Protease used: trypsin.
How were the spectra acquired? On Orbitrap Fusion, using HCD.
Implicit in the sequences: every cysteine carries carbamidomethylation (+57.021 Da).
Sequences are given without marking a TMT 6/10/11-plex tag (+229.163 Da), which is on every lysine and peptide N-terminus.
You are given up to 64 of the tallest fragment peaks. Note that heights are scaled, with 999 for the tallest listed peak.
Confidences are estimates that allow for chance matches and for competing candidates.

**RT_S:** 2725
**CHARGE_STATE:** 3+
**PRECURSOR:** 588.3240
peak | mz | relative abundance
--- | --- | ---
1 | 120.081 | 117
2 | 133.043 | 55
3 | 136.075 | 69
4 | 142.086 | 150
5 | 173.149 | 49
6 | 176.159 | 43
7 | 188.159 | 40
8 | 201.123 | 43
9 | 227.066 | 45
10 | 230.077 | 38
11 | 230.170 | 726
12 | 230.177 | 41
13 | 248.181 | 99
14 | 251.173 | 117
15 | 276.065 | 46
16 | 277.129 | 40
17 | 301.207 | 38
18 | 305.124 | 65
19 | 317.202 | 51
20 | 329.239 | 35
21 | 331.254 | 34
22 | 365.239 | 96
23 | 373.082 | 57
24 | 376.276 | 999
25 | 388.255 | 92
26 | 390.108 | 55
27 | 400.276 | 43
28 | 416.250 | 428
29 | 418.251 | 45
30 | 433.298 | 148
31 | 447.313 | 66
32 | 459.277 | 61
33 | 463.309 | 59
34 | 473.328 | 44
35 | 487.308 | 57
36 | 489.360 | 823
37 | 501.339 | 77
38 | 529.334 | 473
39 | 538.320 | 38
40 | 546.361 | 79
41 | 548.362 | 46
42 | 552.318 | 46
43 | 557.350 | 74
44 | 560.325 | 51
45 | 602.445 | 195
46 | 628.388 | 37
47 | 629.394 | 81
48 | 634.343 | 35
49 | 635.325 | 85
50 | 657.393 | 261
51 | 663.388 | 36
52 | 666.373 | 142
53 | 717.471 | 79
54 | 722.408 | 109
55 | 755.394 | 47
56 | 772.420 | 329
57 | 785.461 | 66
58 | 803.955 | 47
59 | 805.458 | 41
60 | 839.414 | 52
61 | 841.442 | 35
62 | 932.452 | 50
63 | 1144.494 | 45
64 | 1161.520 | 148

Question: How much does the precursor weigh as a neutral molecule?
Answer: From (m/z − 1.00728) × 3 we get 1761.950 Da.

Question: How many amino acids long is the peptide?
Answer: It contains 10 residues.

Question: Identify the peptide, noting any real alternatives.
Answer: WIQDCNDLLK - secure, 99%

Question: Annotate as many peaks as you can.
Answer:
- 133.043: imm. C(cam)
- 230.077: internal ND
- 230.170: tag ion
- 276.065: internal DC
- 376.276: y1
- 388.255: a1
- 390.108: internal DCN
- 416.250: b1
- 489.360: y2
- 501.339: a2
- 529.334: b2
- 602.445: y3
- 629.394: a3
- 657.393: b3
- 717.471: y4
- 755.394: b4-17
- 772.420: b4
- 932.452: b5
- 1144.494: b7-17
- 1161.520: b7

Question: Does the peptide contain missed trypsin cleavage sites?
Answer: Count: 0.

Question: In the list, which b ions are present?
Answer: b1, b2, b3, b4, b5 and b7.

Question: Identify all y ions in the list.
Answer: y1, y2, y3 and y4.

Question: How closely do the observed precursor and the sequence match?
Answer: Against the calculated m/z of 588.3236, the error is +0.7 ppm.